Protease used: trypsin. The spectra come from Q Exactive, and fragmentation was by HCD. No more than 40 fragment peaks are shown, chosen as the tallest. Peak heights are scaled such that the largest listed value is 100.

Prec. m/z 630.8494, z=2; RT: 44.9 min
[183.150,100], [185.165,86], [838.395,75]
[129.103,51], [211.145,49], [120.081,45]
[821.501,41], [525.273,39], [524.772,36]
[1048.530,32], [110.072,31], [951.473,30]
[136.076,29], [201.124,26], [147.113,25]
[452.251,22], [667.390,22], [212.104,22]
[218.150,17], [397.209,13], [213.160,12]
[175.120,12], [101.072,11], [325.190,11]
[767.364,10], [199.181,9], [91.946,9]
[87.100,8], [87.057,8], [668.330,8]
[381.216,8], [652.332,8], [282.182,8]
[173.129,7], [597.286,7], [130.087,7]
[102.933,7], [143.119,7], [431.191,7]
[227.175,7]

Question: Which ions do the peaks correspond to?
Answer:
y1: 147.11
y2: 218.15
y3: 381.22
y4: 452.25
y6: 652.33
y7: 767.36
y8: 838.40
y9: 951.47
y10: 1048.53
y10(2+): 524.77
b2: 213.16
y1-18: 129.10
y1-17: 130.09
y2-17: 201.12
a2: 185.17
int. IP-28: 183.15
int. IP: 211.15
int. PLA: 282.18
int. PLAD: 397.21
int. PLADAE: 597.29
Y immonium: 136.08
y10(2+) isotope: 525.27

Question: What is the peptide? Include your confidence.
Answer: VIPLADAEAYAK
Posterior probability: 0.99

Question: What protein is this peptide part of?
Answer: Ras-related protein Rab-21 (rab21, P34142), residues 129 to 140.

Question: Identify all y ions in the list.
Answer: y1, y2, y3, y4, y6, y7, y8, y9 and y10.